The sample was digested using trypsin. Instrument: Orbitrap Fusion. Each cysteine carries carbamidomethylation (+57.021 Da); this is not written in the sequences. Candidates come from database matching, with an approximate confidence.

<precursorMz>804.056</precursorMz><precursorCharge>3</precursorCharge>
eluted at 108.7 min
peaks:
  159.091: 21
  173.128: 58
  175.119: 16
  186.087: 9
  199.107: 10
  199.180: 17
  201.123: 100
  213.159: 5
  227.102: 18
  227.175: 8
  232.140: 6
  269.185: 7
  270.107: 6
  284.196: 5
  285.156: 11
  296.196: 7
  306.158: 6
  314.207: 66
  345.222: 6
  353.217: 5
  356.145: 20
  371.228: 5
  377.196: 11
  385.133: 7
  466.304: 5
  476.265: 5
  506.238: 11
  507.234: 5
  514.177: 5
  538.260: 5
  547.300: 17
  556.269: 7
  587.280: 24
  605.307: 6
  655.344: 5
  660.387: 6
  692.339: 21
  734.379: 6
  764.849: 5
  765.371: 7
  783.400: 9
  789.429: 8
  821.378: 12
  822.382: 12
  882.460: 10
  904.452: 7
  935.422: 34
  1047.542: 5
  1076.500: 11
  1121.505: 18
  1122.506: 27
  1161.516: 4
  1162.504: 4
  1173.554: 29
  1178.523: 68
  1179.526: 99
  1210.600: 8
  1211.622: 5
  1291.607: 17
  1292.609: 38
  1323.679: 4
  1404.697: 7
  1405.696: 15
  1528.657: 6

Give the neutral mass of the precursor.
A neutral mass of 2409.146 Da follows from (m/z − 1.00728) × 3.

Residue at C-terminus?
Arginine (R).

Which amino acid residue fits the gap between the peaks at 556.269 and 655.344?
Subtraction gives 99.075, which matches the residue mass of valine (V) (99.068).

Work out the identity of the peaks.
175.119 [y1 +R]; 232.140 [y2 +G]; 345.222 [y3 +L]; 476.265 [y4 +M]; 547.300 [y5 +A]; 660.387 [y6 +I]; 789.429 [y7 +E]; 904.452 [y8 +D]; 1076.500 [y10 +GD]; 1173.554 [y11 +P]; 587.280 [y11 2+]; 764.849 [y14 2+ +PEE]; 556.269 [b7]; 655.344 [b8 +V]; 783.400 [b9 +Q]; 882.460 [b10 +V]; 538.260 [b7-H2O]

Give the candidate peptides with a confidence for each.
VGGGDLGVQVPEEPGDDEIAMLGR
Confidence: very high
Probable co-eluting peptide: TVLLGWNESVEAMR [z=2] - 201.123 [b2]; 306.158 [y2]; 314.207 [b3]; 377.196 [y3]; 506.238 [y4]; 605.307 [y5]; 692.339 [y6]; 821.378 [y7]; 935.422 [y8]; 1121.505 [y9]; 1178.523 [y10]; 1291.607 [y11]; 1404.697 [y12]